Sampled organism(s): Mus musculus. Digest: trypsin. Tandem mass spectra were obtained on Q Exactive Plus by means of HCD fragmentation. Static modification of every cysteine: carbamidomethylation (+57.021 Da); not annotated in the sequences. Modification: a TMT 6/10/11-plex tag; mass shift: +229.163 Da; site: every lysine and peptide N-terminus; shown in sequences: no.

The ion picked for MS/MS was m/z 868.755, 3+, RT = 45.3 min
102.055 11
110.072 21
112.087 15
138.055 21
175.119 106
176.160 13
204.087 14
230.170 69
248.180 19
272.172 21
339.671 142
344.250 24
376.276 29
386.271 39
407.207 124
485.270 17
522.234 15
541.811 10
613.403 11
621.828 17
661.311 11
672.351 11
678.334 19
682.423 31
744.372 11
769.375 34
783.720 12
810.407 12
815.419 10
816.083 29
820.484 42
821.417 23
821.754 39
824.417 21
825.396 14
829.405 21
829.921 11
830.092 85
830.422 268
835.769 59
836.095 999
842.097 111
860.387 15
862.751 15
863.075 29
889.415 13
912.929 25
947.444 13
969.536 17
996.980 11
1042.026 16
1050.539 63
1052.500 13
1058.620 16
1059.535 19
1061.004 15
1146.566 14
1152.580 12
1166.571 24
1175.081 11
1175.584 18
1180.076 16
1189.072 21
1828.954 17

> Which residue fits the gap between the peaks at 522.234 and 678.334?
Between the peaks lies a gap of 156.100, matching arginine (R), for which the residue mass is 156.101.

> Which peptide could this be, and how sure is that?
RQVS(ph)ASELCTSGILDRDTMR 85%; else RQVSAS(ph)ELCTSGILDRDTMR 10%

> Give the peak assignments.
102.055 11 imm(E)
110.072 21 ?
112.087 15 imm(R-17)
138.055 21 ?
175.119 106 y1
176.160 13 ?
204.087 14 ?
230.170 69 cleaved tag
248.180 19 ?
272.172 21 ?
339.671 142 y5^2
344.250 24 ?
376.276 29 ?
386.271 39 b1
407.207 124 y3
485.270 17 b7-98^2
522.234 15 y4
541.811 10 b8-98^2
613.403 11 b3
621.828 17 b9-98^2
661.311 11 y5-17
672.351 11 b10-98^2
678.334 19 y5
682.423 31 b4-98
744.372 11 b12-98^2
769.375 34 y13^2
783.720 12 ?
810.407 12 ?
815.419 10 ?
816.083 29 ?
820.484 42 ?
821.417 23 ?
821.754 39 ?
824.417 21 ?
825.396 14 ?
829.405 21 ?
829.921 11 ?
830.092 85 ?
830.422 268 ?
835.769 59 ?
836.095 999 parent-98^3
842.097 111 ?
860.387 15 ?
862.751 15 parent-18^3
863.075 29 parent-17^3
889.415 13 y7-17
912.929 25 y16^2
947.444 13 y17-98^2
969.536 17 b7-98
996.980 11 y18-98^2
1042.026 16 ?
1050.539 63 b17-98^2
1052.500 13 ?
1058.620 16 ?
1059.535 19 y9-17
1061.004 15 y19-98^2
1146.566 14 y10-17
1152.580 12 ?
1166.571 24 ?
1175.081 11 ?
1175.584 18 ?
1180.076 16 ?
1189.072 21 ?
1828.954 17 b15-98